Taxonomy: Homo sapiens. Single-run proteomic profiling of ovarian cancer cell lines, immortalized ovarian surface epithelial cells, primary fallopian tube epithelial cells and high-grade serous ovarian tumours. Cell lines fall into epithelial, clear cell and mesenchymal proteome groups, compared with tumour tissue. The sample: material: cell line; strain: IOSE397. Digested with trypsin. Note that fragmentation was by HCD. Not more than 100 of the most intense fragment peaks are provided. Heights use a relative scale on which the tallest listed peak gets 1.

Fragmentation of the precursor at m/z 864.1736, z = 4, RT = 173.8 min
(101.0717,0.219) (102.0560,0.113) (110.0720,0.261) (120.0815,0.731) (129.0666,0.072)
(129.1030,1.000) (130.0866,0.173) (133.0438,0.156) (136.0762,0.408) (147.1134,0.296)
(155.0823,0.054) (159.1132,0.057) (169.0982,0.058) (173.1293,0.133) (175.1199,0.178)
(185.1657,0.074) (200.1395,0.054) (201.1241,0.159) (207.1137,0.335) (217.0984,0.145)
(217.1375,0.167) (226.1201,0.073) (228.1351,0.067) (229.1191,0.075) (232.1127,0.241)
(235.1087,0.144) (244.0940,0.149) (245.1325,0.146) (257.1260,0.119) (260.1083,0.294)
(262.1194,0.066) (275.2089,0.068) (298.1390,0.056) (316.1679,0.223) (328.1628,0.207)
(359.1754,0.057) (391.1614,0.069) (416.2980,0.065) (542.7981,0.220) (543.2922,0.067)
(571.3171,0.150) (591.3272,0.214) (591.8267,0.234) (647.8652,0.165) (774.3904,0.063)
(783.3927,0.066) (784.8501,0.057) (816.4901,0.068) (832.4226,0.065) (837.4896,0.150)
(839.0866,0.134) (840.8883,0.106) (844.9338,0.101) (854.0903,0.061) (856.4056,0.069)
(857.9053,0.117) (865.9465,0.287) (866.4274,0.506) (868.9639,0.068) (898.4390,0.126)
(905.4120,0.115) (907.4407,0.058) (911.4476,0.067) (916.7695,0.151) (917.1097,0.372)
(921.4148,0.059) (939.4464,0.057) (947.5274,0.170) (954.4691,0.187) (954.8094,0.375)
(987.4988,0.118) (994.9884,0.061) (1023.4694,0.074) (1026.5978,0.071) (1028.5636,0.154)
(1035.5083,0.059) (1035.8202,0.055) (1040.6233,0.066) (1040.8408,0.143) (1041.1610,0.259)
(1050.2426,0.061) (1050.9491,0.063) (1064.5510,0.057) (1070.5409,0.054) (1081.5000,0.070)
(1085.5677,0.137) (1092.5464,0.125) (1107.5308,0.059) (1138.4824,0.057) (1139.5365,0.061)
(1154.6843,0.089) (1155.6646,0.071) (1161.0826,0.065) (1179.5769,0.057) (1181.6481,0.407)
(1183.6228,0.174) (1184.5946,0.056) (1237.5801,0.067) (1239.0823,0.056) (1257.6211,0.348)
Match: FSVC(cam)VLGDQQHC(cam)DEAKAVDIPHMDIEALKK (0.90)
Monoisotopic mass: 3452.6527 Da
Error: +3.6 ppm
Matched intensity: 45%
Bonds covered: 12 of 29
Organism: Homo sapiens
Order taken from the database: F1-S2, G7-D19, D24-L28
Interpreted peaks: 147.1134: y1 | 275.2089: y2 | 816.4901: y7 | 947.5274: y8 | 542.7981: y9^2+ | 1181.6481: y10 | 591.3272: y10^2+ | 647.8652: y11^2+ | 916.7695: y24^3+ | 954.4691: y25^3+ | 987.4988: y26^3+ | 1040.8408: y27^3+ | 235.1087: b2 | 129.1030: y1-H2O | 130.0866: y1-NH3 | 217.0984: b2-H2O | 316.1679: b3-H2O | 207.1137: a2 | 359.1754: internal VC(cam)V | 101.0717: Imm-Q | 102.0560: Imm-E | 110.0720: Imm-H | 120.0815: Imm-F | 133.0438: Imm-C(cam) | 591.8267: y10^2+ M+1 | 917.1097: y24^3+ M+1 | 954.8094: y25^3+ M+1